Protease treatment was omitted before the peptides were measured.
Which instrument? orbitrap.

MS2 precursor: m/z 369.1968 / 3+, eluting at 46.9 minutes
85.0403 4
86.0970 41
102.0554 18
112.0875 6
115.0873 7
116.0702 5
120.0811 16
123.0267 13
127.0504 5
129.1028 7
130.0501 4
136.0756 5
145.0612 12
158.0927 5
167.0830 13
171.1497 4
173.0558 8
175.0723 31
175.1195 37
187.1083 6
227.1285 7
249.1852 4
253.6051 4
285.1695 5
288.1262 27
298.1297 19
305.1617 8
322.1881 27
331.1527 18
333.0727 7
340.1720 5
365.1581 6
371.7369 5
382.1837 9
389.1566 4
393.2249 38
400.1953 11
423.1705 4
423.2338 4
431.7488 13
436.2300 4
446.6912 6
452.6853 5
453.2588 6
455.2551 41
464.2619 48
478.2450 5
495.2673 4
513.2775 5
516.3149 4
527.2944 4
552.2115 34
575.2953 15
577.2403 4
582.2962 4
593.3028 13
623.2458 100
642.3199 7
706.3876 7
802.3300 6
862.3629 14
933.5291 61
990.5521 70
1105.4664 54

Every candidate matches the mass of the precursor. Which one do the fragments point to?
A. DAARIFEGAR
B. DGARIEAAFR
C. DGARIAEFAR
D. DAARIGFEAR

B, that is, DGARIEAAFR. The b and y ion matches total 3 for A, 13 for B, 10 for C and 3 for D.

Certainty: 0.99
Peaks accounted for: 175.1195: y(1) +R, 322.1881: y(2) +F, 393.2249: y(3) +A, 464.2619: y(4) +A, 593.3028: y(5) +E, 706.3876: y(6) +I, 431.7488: y(7)²⁺ +R, 933.5291: y(8) +A, 990.5521: y(9) +G, 173.0558: b(2) +DG, 400.1953: b(4) +AR, 513.2775: b(5) +I, 642.3199: b(6) +E, 158.0927: y(1)-NH3, 305.1617: y(2)-NH3, 575.2953: y(5)-H2O, 423.2338: y(7)-NH3²⁺, 382.1837: b(4)-H2O, 495.2673: b(5)-H2O, 145.0612: a(2), 285.1695: int(GAR), 86.0970: imm. L/I, 102.0554: imm. E, 112.0875: imm. R-NH3, 120.0811: imm. F